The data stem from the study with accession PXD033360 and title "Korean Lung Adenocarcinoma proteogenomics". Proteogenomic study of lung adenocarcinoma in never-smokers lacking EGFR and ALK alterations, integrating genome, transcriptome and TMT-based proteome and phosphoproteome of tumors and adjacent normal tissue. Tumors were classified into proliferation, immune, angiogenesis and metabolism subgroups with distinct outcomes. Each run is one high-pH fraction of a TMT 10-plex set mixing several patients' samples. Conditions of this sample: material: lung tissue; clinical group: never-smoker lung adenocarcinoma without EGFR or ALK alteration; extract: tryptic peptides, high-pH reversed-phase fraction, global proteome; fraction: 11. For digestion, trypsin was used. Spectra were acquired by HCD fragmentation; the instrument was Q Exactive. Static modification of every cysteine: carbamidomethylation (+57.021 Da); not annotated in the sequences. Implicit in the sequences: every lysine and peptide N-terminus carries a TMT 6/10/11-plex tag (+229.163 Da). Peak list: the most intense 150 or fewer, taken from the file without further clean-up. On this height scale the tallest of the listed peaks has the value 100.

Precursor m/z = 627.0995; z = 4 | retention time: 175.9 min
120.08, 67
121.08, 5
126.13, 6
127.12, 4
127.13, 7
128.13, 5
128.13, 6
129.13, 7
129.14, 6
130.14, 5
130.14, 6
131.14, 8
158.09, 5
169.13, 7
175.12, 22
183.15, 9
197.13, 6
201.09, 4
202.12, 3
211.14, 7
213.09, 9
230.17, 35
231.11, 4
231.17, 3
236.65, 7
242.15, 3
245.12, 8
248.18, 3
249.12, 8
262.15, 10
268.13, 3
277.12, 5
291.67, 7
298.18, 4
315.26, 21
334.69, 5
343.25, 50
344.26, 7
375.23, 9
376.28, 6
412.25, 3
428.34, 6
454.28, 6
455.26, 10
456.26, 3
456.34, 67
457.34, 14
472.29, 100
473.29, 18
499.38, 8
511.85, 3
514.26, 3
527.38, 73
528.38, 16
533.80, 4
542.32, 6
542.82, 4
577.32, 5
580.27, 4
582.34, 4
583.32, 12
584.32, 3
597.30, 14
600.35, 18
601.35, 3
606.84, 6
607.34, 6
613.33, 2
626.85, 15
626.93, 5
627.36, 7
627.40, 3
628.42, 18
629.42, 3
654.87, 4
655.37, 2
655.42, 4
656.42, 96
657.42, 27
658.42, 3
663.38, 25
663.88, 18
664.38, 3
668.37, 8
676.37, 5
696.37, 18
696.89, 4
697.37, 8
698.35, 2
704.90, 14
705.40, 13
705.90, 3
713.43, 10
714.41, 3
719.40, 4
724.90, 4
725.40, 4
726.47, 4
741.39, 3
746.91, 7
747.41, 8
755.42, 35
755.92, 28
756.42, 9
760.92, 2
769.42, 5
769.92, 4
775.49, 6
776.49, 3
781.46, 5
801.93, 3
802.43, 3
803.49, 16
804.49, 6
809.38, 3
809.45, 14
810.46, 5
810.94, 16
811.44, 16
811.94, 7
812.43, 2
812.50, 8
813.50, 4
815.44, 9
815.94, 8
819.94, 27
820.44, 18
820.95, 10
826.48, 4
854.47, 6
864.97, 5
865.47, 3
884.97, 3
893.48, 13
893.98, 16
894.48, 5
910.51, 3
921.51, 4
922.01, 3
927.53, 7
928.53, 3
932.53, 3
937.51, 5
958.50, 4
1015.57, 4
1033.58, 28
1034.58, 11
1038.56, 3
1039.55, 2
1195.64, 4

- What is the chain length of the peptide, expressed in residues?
  Its length is 19 residues.

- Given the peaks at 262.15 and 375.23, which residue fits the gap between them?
  The match is leucine or isoleucine (L/I): gap 113.08, residue mass 113.08.

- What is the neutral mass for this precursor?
  Subtract 1.00728 from the m/z and multiply the result by 4: 2504.369 Da.

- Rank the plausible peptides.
  ILAEFEM(ox)TLERDVLQPLSR 90%

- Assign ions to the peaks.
  120.08 is imm. F | 121.08 is imm. F iso1 | 126.13 is tag reporter | 127.12 is tag reporter | 127.13 is tag reporter | 128.13 is tag reporter | 128.13 is tag reporter | 129.13 is tag reporter | 129.14 is tag reporter | 130.14 is tag reporter | 130.14 is tag reporter | 131.14 is tag reporter | 158.09 is y(1)-NH3 | 175.12 is y(1) | 183.15 is int. PL-CO | 201.09 is int. AE | 211.14 is int. PL | 230.17 is whole tag | 231.17 is whole tag iso1 | 236.65 is y(4) 2+ | 242.15 is int. LQ | 245.12 is y(2)-NH3 | 249.12 is int. EF-CO | 262.15 is y(2) | 277.12 is int. EF | 291.67 is y(5)-H2O 2+ | 298.18 is int. PLS | 315.26 is a(1) | 343.25 is b(1) | 344.26 is b(1) iso1 | 375.23 is y(3) | 428.34 is a(2) | 454.28 is y(4)-H2O | 455.26 is y(4)-NH3 | 456.26 is y(4)-NH3 iso1 | 456.34 is b(2) | 457.34 is b(2) iso1 | 472.29 is y(4) | 473.29 is y(4) iso1 | 499.38 is a(3) | 514.26 is int. LERD | 527.38 is b(3) | 528.38 is b(3) iso1 | 533.80 is y(9)-NH3 2+ | 542.32 is y(9) 2+ | 542.82 is y(9) 2+ iso1 | 582.34 is y(5)-H2O | 583.32 is y(5)-NH3 | 584.32 is y(5)-NH3 iso1 | 600.35 is y(5) | 601.35 is y(5) iso1 | 606.84 is y(10) 2+ | 607.34 is y(10) 2+ iso1 | 628.42 is a(4) | 629.42 is a(4) iso1 | 654.87 is y(11)-NH3 2+ | 655.37 is y(11)-NH3 2+ iso1 | 656.42 is b(4) | 657.42 is b(4) iso1 | 658.42 is b(4) iso2 | 663.38 is y(11) 2+ | 663.88 is y(11) 2+ iso1 | 664.38 is y(11) 2+ iso2 | 704.90 is y(12)-H2O 2+ | 705.40 is y(12)-H2O 2+ iso1 | 705.90 is y(12)-H2O 2+ iso2 | 713.43 is y(6) | 775.49 is a(5) | 776.49 is a(5) iso1 | 803.49 is b(5) | 804.49 is b(5) iso1 | 812.50 is y(7) | 813.50 is y(7) iso1 | 910.51 is y(8)-NH3 | 927.53 is y(8) | 928.53 is y(8) iso1 | 932.53 is b(6) | 1015.57 is b(7)-CH4SO | 1195.64 is y(10)-NH3

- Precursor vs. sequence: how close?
  m/z (calc) = 627.0951; error = +7.1 ppm.

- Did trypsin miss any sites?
  Yes: after R11 (1 in all).

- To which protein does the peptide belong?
  Bargin (BARGIN, Q6ZT62), residues 119 to 137 (not unique: other genes encoding it, 1).

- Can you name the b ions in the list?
  b1, b2, b3, b4, b5 and b6.